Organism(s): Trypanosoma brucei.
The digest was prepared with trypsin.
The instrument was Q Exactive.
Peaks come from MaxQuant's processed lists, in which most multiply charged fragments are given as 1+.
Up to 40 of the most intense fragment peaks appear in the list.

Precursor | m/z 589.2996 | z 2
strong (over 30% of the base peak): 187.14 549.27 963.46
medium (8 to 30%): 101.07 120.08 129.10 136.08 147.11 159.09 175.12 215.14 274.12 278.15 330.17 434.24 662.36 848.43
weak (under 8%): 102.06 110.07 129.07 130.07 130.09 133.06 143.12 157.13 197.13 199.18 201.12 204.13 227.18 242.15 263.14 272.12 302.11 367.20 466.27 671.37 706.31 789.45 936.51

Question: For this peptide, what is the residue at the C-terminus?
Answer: The residue is lysine (K).

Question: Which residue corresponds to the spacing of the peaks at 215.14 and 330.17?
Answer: The step is 115.03; aspartate (D) has residue mass 115.03 and matches it.

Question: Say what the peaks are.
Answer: y1-H2O at 129.10, y1-NH3 at 130.09, y1 at 147.11, imm(W) at 159.09, a2 at 187.14, b2-H2O at 197.13, b2 at 215.14, N(deam)GV internal at 272.12, DW-CO internal at 274.12, y2 at 278.15, DW internal at 302.11, b3 at 330.17, y4 at 434.24, y5 at 549.27, y6 at 662.36, y7 at 848.43, y8 at 963.46

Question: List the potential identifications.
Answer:
1) TLDWLN(deam)GVMK (99%)

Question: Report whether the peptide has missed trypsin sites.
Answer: Zero missed sites.

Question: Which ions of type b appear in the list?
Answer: b2 and b3.